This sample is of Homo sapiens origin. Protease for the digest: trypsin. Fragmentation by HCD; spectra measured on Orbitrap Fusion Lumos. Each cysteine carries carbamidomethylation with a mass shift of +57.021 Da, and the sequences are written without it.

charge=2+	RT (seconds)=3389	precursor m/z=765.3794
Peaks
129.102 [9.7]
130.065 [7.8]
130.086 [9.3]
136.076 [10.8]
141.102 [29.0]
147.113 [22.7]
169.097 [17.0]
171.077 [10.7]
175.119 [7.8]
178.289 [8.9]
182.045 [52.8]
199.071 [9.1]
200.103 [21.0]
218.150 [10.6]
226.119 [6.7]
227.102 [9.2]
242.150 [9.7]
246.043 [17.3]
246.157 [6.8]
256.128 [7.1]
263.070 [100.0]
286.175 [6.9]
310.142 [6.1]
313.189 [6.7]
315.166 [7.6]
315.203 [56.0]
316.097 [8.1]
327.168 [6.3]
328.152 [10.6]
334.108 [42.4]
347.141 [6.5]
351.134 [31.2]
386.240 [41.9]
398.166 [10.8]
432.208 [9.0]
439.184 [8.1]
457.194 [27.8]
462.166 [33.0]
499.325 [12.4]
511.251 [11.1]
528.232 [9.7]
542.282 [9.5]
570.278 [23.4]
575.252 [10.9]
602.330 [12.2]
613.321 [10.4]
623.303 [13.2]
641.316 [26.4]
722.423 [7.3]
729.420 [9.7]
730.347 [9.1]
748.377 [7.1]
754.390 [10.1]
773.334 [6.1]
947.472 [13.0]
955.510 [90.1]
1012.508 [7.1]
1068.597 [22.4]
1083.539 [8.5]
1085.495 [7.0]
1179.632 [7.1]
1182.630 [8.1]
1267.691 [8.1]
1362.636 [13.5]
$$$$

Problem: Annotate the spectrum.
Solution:
mz,ion
147.113,y1 +K
218.150,y2 +A
315.203,y3 +P
386.240,y4 +A
499.325,y5 +I
729.420,y7 +TE
955.510,y9 +PE
1068.597,y10 +L
1267.691,y12 +AQ
263.070,b2 +DM[Oxidation]
334.108,b3 +A
462.166,b4 +Q
575.252,b5 +L
129.102,y1-H2O
130.086,y1-NH3
1179.632,y11-NH3
199.071,b2-CH4SO
316.097,b3-H2O
398.166,b4-CH4SO
511.251,b5-CH4SO
141.102,internal-AP-CO
169.097,internal-AP
200.103,internal-AQ
227.102,internal-PE
242.150,internal-QL
310.142,internal-PET-H2O
313.189,internal-AQL
328.152,internal-PET
347.141,internal-M[Oxidation]AQ
457.194,internal-PETE
570.278,internal-PETEI
641.316,internal-PETEIA

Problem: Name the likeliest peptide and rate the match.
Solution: DM[Oxidation]AQLPETEIAPAK
Confidence: confident, 99%
Other candidates: nothing close